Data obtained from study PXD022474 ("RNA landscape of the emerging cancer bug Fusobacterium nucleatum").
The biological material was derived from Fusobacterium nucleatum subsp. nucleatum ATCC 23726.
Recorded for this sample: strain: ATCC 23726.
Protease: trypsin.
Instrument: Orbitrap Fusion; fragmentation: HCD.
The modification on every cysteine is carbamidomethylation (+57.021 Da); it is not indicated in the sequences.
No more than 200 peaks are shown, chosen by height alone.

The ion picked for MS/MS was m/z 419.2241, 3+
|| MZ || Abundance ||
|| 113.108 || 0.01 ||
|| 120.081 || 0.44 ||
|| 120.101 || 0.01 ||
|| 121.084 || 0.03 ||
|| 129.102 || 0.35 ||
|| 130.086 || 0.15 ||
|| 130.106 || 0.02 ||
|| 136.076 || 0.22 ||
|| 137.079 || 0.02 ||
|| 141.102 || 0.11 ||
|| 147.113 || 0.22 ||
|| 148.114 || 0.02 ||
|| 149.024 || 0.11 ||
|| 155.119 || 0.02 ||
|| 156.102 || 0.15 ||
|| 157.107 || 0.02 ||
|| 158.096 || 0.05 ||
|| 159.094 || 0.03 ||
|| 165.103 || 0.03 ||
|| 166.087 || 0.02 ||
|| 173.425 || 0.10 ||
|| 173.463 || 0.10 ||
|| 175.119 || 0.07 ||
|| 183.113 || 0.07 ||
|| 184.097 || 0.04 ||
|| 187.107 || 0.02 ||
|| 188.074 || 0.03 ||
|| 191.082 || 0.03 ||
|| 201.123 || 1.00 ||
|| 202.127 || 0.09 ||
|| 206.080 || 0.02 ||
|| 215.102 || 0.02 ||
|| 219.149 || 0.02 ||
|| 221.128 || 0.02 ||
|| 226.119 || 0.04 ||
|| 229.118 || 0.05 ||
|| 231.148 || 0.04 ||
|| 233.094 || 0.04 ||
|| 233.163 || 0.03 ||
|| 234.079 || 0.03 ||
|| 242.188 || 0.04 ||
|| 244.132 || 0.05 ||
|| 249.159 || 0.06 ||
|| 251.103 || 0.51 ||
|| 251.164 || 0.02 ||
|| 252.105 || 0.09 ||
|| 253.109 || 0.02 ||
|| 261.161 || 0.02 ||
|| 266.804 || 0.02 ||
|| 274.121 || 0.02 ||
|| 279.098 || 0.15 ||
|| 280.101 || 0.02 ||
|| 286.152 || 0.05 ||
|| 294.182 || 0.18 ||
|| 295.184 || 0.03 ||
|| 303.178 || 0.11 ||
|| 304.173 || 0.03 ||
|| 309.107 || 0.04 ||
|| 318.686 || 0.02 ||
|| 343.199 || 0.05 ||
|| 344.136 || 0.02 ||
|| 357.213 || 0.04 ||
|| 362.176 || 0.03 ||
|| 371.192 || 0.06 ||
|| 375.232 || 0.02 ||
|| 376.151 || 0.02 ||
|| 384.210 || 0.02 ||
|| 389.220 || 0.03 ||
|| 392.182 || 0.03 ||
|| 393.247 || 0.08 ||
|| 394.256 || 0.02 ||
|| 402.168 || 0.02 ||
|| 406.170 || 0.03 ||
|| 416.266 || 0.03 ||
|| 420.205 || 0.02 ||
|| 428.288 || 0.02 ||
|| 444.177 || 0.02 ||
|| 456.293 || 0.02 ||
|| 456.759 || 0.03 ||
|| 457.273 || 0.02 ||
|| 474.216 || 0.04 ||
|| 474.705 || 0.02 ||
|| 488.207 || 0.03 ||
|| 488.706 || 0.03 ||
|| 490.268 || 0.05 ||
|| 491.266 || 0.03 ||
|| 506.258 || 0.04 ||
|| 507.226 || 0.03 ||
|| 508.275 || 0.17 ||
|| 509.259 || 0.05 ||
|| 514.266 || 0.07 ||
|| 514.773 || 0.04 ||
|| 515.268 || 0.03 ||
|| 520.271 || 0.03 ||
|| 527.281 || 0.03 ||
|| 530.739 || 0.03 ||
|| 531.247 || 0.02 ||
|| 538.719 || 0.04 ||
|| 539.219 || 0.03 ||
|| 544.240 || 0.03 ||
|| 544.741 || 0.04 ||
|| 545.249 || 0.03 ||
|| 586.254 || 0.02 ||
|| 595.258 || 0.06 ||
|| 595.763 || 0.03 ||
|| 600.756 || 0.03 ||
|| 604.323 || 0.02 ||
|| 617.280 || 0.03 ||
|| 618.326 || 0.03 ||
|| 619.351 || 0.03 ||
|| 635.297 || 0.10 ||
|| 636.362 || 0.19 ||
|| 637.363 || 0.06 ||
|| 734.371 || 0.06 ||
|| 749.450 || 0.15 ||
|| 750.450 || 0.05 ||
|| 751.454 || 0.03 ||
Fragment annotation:
immonium F 120.081
immonium F M+1 121.084
y1-H2O 129.102
y1-NH3 130.086
y1-H2O M+1 130.106
immonium Y 136.076
immonium Y M+1 137.079
y1 147.113
int(DV-CO) 187.107
a2 201.123
a2 M+1 202.127
int(DV) 215.102
b2 229.118
int(LK) 242.188
int(DY-CO) 251.103
int(DY-CO) M+1 252.105
int(DY-CO) M+2 253.109
int(DY) 279.098
int(DY) M+1 280.101
y2 294.182
y2 M+1 295.184
y5^2 318.686
int(LKD) 357.213
y6^2 375.232
int(IDY) 392.182
y3 393.247
y7^2 456.759
y4-H2O 490.268
y4-H2O M+1 491.266
y4 508.275
y8^2 514.266
int(DYLK) 520.271
y5-NH3 619.351
y5 636.362
y5 M+1 637.363
y6 749.450
y6 M+1 750.450
y6 M+2 751.454
Possible peptides:
1) DIDYLKDVFK - 99%
PTMs: none
Chemical formula: C59H90N12O18
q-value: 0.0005
Organism: Fusobacterium nucleatum
Precursor neutral mass: 1254.650 Da
Residues whose order the peaks leave open: D1-I2